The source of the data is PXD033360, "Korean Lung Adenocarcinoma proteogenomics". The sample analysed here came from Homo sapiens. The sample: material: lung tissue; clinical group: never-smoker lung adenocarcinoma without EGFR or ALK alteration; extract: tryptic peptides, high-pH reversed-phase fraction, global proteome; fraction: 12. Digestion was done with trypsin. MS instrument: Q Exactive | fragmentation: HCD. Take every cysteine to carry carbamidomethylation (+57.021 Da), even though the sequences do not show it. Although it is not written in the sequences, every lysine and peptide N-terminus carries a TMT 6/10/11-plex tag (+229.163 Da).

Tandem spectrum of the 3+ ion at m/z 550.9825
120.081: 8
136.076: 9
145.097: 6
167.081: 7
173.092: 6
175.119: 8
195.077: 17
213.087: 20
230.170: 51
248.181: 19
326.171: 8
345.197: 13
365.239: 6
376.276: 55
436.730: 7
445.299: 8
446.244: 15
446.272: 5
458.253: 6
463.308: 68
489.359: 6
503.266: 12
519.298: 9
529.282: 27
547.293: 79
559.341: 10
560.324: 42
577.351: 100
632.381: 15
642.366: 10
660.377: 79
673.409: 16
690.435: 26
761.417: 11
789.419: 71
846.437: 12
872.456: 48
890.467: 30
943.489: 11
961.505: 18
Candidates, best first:
#1 DTTLETALNSK (0.99)
Mods: only the fixed ones
Precursor mass error: +0.9 ppm
Intensity explained: 84%
Cleavages seen: 10 of 10
Protein: SWI/SNF-related matrix-associated actin-dependent regulator of chromatin subfamily A member 2 (SMARCA2, P51531)
Measured neutral mass: 1649.926 Da
Order taken from the database: none
Peak assignments:
120.081: 8 (?)
136.076: 9 (?)
145.097: 6 (internal TA-28)
167.081: 7 (?)
173.092: 6 (internal TA)
175.119: 8 (?)
195.077: 17 (?)
213.087: 20 (?)
230.170: 51 (whole tag)
248.181: 19 (?)
326.171: 8 (?)
345.197: 13 (b1)
365.239: 6 (?)
376.276: 55 (y1)
436.730: 7 (?)
445.299: 8 (y2-18)
446.244: 15 (b2)
446.272: 5 (?)
458.253: 6 (?)
463.308: 68 (y2)
489.359: 6 (?)
503.266: 12 (?)
519.298: 9 (a3)
529.282: 27 (b3-18)
547.293: 79 (b3)
559.341: 10 (y3-18)
560.324: 42 (y3-17)
577.351: 100 (y3)
632.381: 15 (a4)
642.366: 10 (b4-18)
660.377: 79 (b4)
673.409: 16 (y4-17)
690.435: 26 (y4)
761.417: 11 (?)
789.419: 71 (b5)
846.437: 12 (?)
872.456: 48 (b6-18)
890.467: 30 (b6)
943.489: 11 (b7-18)
961.505: 18 (b7)